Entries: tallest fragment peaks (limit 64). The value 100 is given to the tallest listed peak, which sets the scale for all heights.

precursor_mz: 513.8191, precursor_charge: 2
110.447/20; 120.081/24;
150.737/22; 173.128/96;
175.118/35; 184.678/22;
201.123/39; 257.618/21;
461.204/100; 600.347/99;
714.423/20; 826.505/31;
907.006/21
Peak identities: a(2) = 173.128 | y(1) = 175.118 | b(2) = 201.123 | y(5) = 600.347 | y(7) = 826.505
Top candidate: TVILPITNR
Est. probability: 0.90
Molecular formula: C46H83N13O13
Calculated mass: 1025.6233 Da
Error: +0.3 ppm
Intensity explained: 54%
Backbone bonds with an ion: 3 of 8
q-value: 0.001
Protein's organism: Bacillus amyloliquefaciens
Observed mass: 1025.624 Da
Order not fixed by the main ion series: T1-V2, P5-N8

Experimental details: Source species: Bacillus amyloliquefaciens. Conditions of this sample: strain: Ba168 (CGMCC 6462); material: culture supernatant proteins; medium: inorganic nitrogen medium (glucose, ammonium sulfate); time: 72 h; extract: ammonium sulfate precipitate, tryptic digest. Cleavage enzyme: trypsin. The instrument used was Q Exactive.